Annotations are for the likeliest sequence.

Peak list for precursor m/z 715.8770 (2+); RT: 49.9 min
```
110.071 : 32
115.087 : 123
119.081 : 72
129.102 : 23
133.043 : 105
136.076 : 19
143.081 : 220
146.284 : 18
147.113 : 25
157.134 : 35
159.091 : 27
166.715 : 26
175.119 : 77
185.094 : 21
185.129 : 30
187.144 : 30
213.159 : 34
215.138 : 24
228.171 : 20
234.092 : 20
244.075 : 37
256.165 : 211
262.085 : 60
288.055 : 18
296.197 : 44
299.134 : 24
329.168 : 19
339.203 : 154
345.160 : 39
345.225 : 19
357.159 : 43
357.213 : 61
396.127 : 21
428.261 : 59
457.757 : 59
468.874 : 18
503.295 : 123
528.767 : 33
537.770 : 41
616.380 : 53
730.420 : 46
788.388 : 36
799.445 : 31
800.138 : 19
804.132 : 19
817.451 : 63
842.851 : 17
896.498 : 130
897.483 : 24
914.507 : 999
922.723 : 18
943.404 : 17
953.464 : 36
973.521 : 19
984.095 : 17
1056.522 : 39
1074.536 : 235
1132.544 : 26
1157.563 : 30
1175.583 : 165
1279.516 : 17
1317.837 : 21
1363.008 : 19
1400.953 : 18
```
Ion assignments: 115.087 (a1); 133.043 (Imm-C(cam)); 143.081 (b1); 175.119 (y1); 187.144 (LT-CO internal); 215.138 (LT internal); 228.171 (a2); 234.092 (TC[+57.0215]-CO internal); 244.075 (TC[+57.0215]-H2O internal); 256.165 (b2); 262.085 (TC[+57.0215] internal); 299.134 (PSN internal); 339.203 (b3-H2O); 345.225 (y3); 357.213 (b3); 428.261 (y4-H2O); 457.757 (y9^2); 503.295 (y5); 528.767 (y10-H2O^2); 537.770 (y10^2); 616.380 (y6); 730.420 (y7); 799.445 (y8-H2O); 817.451 (y8); 896.498 (y9-H2O); 897.483 (y9-NH3); 914.507 (y9); 1056.522 (y10-H2O); 1074.536 (y10); 1157.563 (y11-H2O); 1175.583 (y11)
Best candidate: [+43.0058]-VLTC[+57.0215]PSNLGTGLR [99%]
Modifications: carbamylation on the N-terminus and carbamidomethylation on C4
Chemical formula: C59H103N19O20S
Theoretical neutral mass: 1429.7347 Da
Species: Homo sapiens
Observed mass: 1429.739 Da
Residues whose order the peaks leave open: G9-T10, G11-L12

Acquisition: The sample analysed here came from Homo sapiens. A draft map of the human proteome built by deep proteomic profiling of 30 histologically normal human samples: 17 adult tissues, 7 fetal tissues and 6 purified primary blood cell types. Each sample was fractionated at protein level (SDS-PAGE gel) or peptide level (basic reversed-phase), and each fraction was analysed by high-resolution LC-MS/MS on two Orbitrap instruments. Experimental condition: clinical group: histologically normal; time: adult; material: esophagus; extract: basic reversed-phase peptide fractionation; method: basic reversed-phase fractionation, LTQ Orbitrap Velos; fraction: 16. The spectra were recorded with HCD fragmentation.